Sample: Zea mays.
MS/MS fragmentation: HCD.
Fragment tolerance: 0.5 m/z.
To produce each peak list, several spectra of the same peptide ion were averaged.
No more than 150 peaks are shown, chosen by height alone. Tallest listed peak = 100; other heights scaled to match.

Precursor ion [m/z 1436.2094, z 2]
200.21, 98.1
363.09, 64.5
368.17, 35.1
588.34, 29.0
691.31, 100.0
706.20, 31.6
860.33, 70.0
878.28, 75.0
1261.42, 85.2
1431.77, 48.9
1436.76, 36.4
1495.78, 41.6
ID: NILYTDSAVAGEAAGIGM(ox)GLLM(ox)VGTASEK (60%)
Ions assigned:
- y(3), 363.09
- y(7), 691.31
- y(15), 1495.78
- b(8), 878.28
- b(5)-17, 588.34
- b(8)-18, 860.33
- a(2), 200.21